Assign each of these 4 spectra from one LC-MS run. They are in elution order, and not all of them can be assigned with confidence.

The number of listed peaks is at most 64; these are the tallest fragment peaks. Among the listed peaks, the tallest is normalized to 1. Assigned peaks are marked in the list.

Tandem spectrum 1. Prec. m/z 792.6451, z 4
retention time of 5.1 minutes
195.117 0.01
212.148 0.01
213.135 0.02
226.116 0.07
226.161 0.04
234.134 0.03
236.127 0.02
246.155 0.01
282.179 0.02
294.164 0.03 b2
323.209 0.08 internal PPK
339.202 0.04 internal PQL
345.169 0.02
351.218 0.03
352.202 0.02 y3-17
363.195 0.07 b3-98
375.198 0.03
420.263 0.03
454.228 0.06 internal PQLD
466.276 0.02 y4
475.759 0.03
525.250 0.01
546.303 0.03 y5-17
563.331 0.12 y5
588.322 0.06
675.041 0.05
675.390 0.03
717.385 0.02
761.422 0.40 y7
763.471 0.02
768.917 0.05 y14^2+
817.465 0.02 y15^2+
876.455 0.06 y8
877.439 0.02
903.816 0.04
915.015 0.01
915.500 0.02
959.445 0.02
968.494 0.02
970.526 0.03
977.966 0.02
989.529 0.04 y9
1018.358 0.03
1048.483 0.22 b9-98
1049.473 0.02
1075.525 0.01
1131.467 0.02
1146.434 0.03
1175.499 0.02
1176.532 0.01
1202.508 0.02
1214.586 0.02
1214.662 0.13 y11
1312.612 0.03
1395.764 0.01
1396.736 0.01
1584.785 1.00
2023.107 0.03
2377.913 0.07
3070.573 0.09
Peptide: HRS[+79.9663]PPRAPS[+79.9663]PPPPPPPKPQLDPTPPPPR (90%)
PTMs: phosphorylation on S3 and phosphorylation on S9
Residues the ladder does not order: H1-R2, S3-P13, P15-K17, P18-Q19, P22-T23, P25-R28

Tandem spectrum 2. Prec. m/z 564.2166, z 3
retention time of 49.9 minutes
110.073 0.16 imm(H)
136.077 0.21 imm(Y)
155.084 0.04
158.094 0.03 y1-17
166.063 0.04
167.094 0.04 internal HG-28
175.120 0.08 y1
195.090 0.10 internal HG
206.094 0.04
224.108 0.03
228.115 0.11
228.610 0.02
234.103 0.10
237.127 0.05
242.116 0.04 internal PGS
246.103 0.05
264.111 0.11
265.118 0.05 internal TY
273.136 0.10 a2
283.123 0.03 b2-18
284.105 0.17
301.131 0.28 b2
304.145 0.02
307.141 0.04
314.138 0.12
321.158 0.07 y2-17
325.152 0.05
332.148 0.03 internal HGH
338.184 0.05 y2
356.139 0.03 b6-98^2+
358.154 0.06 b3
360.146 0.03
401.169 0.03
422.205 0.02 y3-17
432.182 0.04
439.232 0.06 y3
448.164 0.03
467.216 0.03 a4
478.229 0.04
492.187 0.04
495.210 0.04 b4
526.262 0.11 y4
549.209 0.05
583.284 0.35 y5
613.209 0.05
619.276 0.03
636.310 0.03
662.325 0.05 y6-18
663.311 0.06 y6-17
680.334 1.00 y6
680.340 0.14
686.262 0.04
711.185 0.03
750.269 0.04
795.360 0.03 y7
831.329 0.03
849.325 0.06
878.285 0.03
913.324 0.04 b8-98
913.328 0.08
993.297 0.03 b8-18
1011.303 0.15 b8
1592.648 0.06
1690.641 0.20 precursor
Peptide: YHGHS[+79.9663]M[+15.9949]SDPGSTYR (95%)
PTMs: phosphorylation on S5 and oxidation on M6
Residues the ladder does not order: Y1-H2, S5-S7

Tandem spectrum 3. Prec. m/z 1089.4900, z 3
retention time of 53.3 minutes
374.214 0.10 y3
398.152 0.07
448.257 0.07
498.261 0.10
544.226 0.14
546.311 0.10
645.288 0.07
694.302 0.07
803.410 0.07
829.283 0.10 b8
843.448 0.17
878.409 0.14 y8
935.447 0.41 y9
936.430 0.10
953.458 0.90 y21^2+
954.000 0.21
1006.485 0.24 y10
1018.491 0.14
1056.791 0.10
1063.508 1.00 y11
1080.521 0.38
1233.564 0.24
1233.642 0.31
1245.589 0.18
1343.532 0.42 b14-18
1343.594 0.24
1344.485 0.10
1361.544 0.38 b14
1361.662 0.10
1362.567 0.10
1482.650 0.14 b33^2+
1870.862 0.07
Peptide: ASS[+79.9663]PPHGDAGGFSIPGSSSSGLGLGAGGQM[+15.9949]TAAQR (45%) or AS[+79.9663]SPPHGDAGGFSIPGSSSSGLGLGAGGQM[+15.9949]TAAQR (10%)
These differ only in where the modification sits.

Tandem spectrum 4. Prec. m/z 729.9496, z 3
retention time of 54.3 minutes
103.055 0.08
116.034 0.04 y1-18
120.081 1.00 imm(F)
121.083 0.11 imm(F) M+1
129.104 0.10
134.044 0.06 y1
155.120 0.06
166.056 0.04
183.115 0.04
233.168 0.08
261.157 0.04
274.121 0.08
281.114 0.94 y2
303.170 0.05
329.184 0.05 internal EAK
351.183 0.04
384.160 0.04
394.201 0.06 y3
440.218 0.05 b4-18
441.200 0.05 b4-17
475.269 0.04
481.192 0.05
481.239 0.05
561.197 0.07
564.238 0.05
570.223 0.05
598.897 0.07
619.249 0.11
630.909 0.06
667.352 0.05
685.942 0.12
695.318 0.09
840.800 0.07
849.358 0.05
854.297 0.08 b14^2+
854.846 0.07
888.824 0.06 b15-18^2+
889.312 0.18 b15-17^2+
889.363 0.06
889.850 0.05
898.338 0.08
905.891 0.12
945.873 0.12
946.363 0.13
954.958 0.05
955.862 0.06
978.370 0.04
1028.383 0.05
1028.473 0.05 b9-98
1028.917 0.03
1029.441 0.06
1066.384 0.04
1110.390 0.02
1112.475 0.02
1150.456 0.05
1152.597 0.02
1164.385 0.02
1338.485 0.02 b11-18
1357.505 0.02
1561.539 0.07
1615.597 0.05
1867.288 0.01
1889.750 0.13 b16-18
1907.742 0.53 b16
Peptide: KEEAKEES[+79.9663]DDDM[+15.9949]GFSLFD (45%) or KEEAKEESDDDM[+15.9949]GFS[+79.9663]LFD (45%)
These differ only in where the modification sits.

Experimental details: Experimental condition: organism: Hordeum vulgare; material: seed embryo; extract: phosphopeptide enrichment (HAMMOC). Protein digestion was performed with trypsin. The instrument used was TripleTOF 5600.